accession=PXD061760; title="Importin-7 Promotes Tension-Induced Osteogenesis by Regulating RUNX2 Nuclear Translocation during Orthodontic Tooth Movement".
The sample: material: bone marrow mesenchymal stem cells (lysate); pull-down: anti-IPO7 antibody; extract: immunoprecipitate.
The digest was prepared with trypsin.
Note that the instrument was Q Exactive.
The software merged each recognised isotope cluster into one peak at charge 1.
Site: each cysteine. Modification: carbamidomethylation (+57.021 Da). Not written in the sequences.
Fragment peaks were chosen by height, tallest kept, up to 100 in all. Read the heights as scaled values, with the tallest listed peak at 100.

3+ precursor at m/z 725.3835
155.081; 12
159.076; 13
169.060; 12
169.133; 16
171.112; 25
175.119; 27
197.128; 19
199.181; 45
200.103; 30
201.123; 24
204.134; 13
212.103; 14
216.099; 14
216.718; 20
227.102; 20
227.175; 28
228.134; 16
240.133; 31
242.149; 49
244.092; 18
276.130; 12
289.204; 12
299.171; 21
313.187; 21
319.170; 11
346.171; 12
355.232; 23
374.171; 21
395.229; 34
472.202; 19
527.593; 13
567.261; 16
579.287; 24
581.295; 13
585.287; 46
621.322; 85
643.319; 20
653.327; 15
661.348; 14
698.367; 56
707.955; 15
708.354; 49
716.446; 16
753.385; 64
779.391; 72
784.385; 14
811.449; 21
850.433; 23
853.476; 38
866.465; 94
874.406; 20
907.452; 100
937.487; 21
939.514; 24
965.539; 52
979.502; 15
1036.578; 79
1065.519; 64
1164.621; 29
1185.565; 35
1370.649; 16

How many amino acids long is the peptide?
The peptide has 22 residues.

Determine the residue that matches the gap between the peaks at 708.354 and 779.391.
They sit 71.037 apart, and that matches alanine (A) (residue mass 71.037).

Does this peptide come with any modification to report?
No modification to report.

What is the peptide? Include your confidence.
LLDDGALLQAVSAGAASPEFTK
Assignment confidence: 99%

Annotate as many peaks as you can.
y3	395.229
y5	621.322
y6	708.354
y7	779.391
y8	850.433
y9	907.452
y11	1065.519
b2	227.175
b6	585.287
b7	698.367
b8	811.449
b9	939.514
y6-NH3^2	346.171
a2	199.181
int AGA	200.103
int SAG	216.099
int GAL	242.149
int DGA	244.092
int QAV	299.171
int LQA	313.187
int LLQ	355.232
int PEF	374.171

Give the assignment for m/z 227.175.
m/z 227.175, ion b2, the first 2 residues (LL), charge 1+.

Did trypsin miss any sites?
Missed sites: 0.

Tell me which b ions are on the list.
b2, b6, b7, b8 and b9.